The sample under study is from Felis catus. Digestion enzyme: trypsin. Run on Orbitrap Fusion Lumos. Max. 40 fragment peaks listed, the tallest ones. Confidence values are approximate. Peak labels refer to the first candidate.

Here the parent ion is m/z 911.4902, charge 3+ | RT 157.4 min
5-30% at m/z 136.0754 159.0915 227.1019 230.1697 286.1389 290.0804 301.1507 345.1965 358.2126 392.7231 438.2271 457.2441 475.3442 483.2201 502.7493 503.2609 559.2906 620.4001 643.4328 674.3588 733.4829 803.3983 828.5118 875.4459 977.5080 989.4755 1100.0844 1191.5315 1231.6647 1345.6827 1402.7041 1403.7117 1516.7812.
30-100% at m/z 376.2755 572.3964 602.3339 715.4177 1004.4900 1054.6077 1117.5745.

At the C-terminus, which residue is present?
Lysine, symbol K.

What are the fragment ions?
Y immonium (136.0754), int PE (227.1019), cleaved tag (230.1697), int IN[Deamidated]G (286.1389), int C[Carbamidomethyl]E (290.0804), b1 (345.1965), y1 (376.2755), y2 (475.3442), int PEGQA (483.2201), b3 (503.2609), y3 (572.3964), b4 (602.3339), y4 (643.4328), b5 (715.4177), y6 (828.5118), b6 (875.4459), b7 (1004.4900), y8 (1054.6077), b8 (1117.5745), b10 (1345.6827), b11 (1402.7041), b11 isotope (1403.7117)

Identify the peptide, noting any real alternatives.
[TMT6plex]-DGTVLC[Carbamidomethyl]ELIN[Deamidated]GLYPEGQAPVK[TMT6plex]
Est. probability: 0.98

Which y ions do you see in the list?
y1, y2, y3, y4, y6 and y8.

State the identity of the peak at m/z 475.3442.
m/z: 475.3442 | Ion: y2 | Description: the last 2 residues (VK), charge 1+